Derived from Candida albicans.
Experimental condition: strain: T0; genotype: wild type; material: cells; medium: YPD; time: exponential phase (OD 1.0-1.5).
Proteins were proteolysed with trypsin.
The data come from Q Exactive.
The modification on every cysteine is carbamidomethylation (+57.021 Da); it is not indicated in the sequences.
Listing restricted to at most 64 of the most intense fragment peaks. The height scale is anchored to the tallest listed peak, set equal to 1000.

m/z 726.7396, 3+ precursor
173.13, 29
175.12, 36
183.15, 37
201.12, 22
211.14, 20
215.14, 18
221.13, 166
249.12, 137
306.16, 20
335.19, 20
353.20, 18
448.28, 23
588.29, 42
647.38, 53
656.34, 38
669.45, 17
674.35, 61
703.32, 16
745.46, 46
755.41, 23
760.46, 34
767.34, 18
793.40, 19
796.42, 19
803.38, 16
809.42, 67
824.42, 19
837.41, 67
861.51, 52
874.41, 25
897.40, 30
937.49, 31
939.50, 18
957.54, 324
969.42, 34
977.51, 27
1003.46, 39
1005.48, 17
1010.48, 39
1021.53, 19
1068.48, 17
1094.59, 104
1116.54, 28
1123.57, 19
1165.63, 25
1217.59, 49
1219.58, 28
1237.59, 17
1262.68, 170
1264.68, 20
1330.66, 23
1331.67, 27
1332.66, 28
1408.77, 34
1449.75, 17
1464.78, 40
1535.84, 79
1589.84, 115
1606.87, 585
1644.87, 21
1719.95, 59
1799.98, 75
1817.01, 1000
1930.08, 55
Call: TFIPLPTTFFNTEKPIRR (prob. 99%)
Formula: C103H160N26O26
Theoretical neutral mass: 2177.1997 Da
Matched intensity: 54%
Bonds covered: 9 of 17
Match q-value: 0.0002
Protein: Large ribosomal subunit protein uL4m (YML6, A0A1D8PQQ9)
Residues: 59-76
Precursor neutral mass: 2177.197 Da
Order taken from the database: T1-F2, T8-F10, N11-E13, K14-R17
Peak annotations:
173.13, 29 <?>
175.12, 36 <y1>
183.15, 37 <internal-IP-28>
201.12, 22 <?>
211.14, 20 <internal-IP>
215.14, 18 <?>
221.13, 166 <a2>
249.12, 137 <b2>
306.16, 20 <?>
335.19, 20 <?>
353.20, 18 <?>
448.28, 23 <?>
588.29, 42 <?>
647.38, 53 <?>
656.34, 38 <?>
669.45, 17 <y5>
674.35, 61 <?>
703.32, 16 <?>
745.46, 46 <?>
755.41, 23 <y12^2>
760.46, 34 <?>
767.34, 18 <?>
793.40, 19 <?>
796.42, 19 <?>
803.38, 16 <?>
809.42, 67 <?>
824.42, 19 <?>
837.41, 67 <?>
861.51, 52 <?>
874.41, 25 <?>
897.40, 30 <?>
937.49, 31 <?>
939.50, 18 <?>
957.54, 324 <?>
969.42, 34 <?>
977.51, 27 <?>
1003.46, 39 <?>
1005.48, 17 <?>
1010.48, 39 <?>
1021.53, 19 <?>
1068.48, 17 <?>
1094.59, 104 <?>
1116.54, 28 <?>
1123.57, 19 <?>
1165.63, 25 <b10>
1217.59, 49 <?>
1219.58, 28 <?>
1237.59, 17 <?>
1262.68, 170 <?>
1264.68, 20 <?>
1330.66, 23 <?>
1331.67, 27 <?>
1332.66, 28 <?>
1408.77, 34 <y11>
1449.75, 17 <?>
1464.78, 40 <?>
1535.84, 79 <?>
1589.84, 115 <y13-17>
1606.87, 585 <y13>
1644.87, 21 <?>
1719.95, 59 <y14>
1799.98, 75 <y15-17>
1817.01, 1000 <y15>
1930.08, 55 <y16>
Looks chimeric with: VRTDTTYPAGFM[Oxidation]DVITLEATNEHFR, 4+, precursor 725.85. Ions: y4 588.29, b6 674.35, y6 803.38, b7 837.41, y8 1003.46, y9 1116.54, y10 1217.59